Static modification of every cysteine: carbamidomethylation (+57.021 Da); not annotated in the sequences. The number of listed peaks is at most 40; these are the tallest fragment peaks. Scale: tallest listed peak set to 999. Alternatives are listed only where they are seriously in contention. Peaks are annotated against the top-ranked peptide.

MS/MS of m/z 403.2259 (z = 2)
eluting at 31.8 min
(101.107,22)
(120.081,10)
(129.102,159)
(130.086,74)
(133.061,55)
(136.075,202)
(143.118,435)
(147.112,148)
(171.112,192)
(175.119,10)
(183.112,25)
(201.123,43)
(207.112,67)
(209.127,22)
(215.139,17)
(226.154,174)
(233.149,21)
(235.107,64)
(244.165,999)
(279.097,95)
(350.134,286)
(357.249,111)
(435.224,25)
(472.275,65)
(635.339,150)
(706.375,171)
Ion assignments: 101.107 (imm(K)); 129.102 (y1-H2O); 130.086 (y1-NH3); 136.075 (imm(Y)); 143.118 (a2); 147.112 (y1); 171.112 (b2); 207.112 (internal AY-CO); 226.154 (y2-H2O); 235.107 (internal AY); 244.165 (y2); 279.097 (internal YD); 350.134 (internal AYD); 357.249 (y3); 472.275 (y4); 635.339 (y5); 706.375 (y6)
Best candidate: VAYDIPK, 0.99
Mods: none
Chemical formula: C38H60N8O11
Calculated mass: 804.4382 Da
Explained intensity: 94%
Bond coverage: 6 of 6
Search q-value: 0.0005
Order not shown by the fragments: none

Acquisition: The enzyme used for digestion was trypsin. Data acquired on Q Exactive.